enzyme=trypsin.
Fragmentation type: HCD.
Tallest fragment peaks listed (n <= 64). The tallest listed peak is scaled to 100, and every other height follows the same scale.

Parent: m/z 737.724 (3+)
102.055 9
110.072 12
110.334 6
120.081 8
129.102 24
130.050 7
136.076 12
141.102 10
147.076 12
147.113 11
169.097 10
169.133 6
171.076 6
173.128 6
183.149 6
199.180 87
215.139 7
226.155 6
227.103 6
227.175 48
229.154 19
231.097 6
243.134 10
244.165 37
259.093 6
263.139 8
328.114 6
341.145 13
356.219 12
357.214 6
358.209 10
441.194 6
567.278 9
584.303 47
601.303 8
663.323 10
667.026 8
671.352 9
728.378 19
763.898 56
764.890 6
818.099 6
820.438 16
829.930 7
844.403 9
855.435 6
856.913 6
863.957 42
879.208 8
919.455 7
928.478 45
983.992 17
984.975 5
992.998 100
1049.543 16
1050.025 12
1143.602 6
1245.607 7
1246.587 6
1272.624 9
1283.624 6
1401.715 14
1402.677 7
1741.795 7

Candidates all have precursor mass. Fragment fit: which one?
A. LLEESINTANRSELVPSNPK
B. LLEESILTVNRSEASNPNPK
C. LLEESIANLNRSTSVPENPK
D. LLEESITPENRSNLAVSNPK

Candidate C: LLEESIANLNRSTSVPENPK. Compare the matched b and y ions: 11 for A, 11 for B, 14 for C and 11 for D.

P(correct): 99%
Ion assignments:
imm(E)	102.06
y(1)-H2O	129.10
y(1)	147.11
a(2)	199.18
internal LE-CO	215.14
y(2)-H2O	226.16
internal PE	227.10
b(2)	227.18
internal EE-CO	231.10
internal LE	243.13
y(2)	244.17
internal EE	259.09
internal PEN	341.15
b(3)	356.22
y(3)	358.21
y(5)-NH3	567.28
y(5)	584.30
y(12)++	671.35
y(13)++	728.38
y(14)++	763.90
y(15)++	820.44
y(16)-NH3++	855.44
y(16)++	863.96
y(17)++	928.48
y(18)-H2O++	983.99
y(18)++	993.00
y(19)++	1049.54